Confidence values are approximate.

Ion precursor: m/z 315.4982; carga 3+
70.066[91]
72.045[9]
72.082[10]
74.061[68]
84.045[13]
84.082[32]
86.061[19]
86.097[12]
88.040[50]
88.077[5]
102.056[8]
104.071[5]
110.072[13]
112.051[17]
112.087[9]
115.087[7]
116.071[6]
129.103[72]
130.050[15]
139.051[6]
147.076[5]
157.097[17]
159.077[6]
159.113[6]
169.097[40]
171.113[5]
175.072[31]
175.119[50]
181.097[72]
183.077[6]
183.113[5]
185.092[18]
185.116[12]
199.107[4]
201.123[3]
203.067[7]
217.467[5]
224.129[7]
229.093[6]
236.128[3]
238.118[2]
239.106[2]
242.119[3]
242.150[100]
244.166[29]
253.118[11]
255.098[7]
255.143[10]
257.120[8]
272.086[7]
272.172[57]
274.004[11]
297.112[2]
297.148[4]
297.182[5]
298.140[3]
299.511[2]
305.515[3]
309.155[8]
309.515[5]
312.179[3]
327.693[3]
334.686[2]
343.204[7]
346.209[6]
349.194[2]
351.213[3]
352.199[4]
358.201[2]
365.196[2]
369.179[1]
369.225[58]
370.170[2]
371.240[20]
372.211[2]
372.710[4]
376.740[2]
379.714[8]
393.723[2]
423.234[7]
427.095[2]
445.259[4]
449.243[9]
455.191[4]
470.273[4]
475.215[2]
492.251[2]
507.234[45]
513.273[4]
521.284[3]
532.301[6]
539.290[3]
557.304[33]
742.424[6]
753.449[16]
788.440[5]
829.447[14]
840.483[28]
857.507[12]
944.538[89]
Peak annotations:
175.119  y1+ +R
272.172  y2+ +P
369.225  y3+ +P
185.116  y3++
470.273  y4+ +T
557.304  y5+ +S
343.204  y6++ +K
742.424  y7+ +G
829.447  y8+ +S
203.067  b2+ +DS
475.215  b5+ +GKS
255.143  y2-NH3+
351.213  y3-H2O+
352.199  y3-NH3+
539.290  y5-H2O+
370.170  b4-H2O+
88.040  a1+
175.072  a2+
70.066  immonium P
74.061  immonium T
84.082  immonium K-NH3
112.087  immonium R-NH3
Proposed peptide: DSGKSTPPR (very strong, 99%)
Modified residues: none | Molecular formula: C38H65N13O15 | Error: +0.5 ppm | Backbone bonds with an ion: 8 of 8 | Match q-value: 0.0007 | Protein match: GRB2-associated-binding protein 1 (GAB1, Q13480) | Organism: Homo sapiens | Observed mass: 943.473 Da

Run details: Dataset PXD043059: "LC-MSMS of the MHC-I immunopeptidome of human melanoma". Source species: Homo sapiens. Conditions of this sample: extract: MHC class I immunoprecipitated peptides. These peptides were analyzed without prior protease digestion. Instrument: orbitrap.